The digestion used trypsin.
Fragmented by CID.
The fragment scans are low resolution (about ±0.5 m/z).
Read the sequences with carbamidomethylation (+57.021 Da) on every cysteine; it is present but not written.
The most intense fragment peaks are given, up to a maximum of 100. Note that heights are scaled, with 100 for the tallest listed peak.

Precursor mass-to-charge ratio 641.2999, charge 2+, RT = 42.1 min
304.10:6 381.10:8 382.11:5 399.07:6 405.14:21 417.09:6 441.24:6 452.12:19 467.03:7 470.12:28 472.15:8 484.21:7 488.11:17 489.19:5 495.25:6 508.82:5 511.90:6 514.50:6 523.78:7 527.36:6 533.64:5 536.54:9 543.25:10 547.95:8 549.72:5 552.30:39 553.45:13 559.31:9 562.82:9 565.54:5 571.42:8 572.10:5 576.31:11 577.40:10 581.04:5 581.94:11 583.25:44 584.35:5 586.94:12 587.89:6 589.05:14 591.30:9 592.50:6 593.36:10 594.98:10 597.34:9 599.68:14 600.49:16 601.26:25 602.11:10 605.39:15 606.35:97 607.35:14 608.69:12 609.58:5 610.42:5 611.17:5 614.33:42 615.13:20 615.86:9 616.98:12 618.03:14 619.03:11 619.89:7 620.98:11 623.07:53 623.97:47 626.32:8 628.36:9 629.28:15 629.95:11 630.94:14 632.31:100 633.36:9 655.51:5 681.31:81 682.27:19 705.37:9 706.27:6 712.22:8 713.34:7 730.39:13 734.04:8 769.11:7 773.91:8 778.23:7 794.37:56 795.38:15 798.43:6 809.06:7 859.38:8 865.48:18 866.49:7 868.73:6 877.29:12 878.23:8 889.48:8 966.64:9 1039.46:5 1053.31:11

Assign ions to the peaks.
304.10 [y2 +ER] | 405.14 [y3 +T] | 552.30 [y4 +F] | 681.31 [y5 +E] | 794.37 [y6 +I] | 865.48 [y7 +A] | 417.09 [b4] | 488.11 [b5 +A] | 601.26 [b6 +I] | 730.39 [b7 +E] | 877.29 [b8 +F] | 399.07 [b4-H2O] | 470.12 [b5-H2O] | 583.25 [b6-H2O] | 712.22 [b7-H2O] | 859.38 [b8-H2O] | 632.31 [p-H2O²⁺] | 489.19 [b5 13C] | 553.45 [y4 13C] | 584.35 [b6-H2O 13C] | 602.11 [b6 13C] | 682.27 [y5 13C] | 795.38 [y6 13C] | 866.49 [y7 13C] | 878.23 [b8 13C]

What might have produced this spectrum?
EGETAIEFTER
Estimated confidence: 0.99
Other candidates: none found

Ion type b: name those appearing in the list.
b4, b5, b6, b7 and b8.

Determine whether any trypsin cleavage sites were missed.
None were missed.

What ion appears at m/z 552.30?
m/z: 552.30 | Ion: y4 | Description: the last 4 residues (FTER), charge 1+